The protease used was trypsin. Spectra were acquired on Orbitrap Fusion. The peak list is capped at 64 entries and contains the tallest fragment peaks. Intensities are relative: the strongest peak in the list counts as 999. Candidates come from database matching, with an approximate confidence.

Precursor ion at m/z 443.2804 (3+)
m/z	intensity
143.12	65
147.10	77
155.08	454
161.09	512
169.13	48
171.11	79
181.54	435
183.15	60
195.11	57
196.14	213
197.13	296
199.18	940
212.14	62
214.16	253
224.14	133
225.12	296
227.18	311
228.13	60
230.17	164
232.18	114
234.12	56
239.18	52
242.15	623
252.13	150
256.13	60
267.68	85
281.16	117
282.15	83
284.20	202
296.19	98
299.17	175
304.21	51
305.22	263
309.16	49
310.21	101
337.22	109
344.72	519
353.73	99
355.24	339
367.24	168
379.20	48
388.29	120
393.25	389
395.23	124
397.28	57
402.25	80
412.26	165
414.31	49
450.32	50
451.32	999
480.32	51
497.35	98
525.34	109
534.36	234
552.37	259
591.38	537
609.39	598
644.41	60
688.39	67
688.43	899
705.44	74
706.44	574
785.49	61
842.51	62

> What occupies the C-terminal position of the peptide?
Lysine (K)

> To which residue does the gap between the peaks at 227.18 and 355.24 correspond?
They sit 128.06 apart, and that matches glutamine (Q) (residue mass 128.06).

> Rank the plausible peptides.
- ILQLGPPGTK(tmtpro) - confident, 98%

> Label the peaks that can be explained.
y1 451.32 | a2 199.18 | y4-H2O 688.43 | int(LQ) 242.15 | y3 609.39 | y4 706.44 | y3-H2O 591.38 | y4-H2O²⁺ 344.72 | int(GP) 155.08 | y5-H2O²⁺ 393.25 | b3 355.24 | b2 227.18 | tag ion 305.22 | y2 552.37 | int(LQ-CO) 214.16 | y2-H2O 534.36 | int(QLG) 299.17 | int(LQLG) 412.26 | int(GPP) 252.13 | b5 525.34 | b3-H2O 337.22 | y4²⁺ 353.73 | a5 497.35 | y3-H2O²⁺ 296.19 | y2-H2O²⁺ 267.68 | y5²⁺ 402.25 | int(LG) 171.11 | int(LG-CO) 143.12 | y6-H2O 842.51 | y5-H2O 785.49 | int(PGT) 256.13 | int(PP) 195.11 | int(GPPG) 309.16

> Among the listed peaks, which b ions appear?
b2, b3 and b5.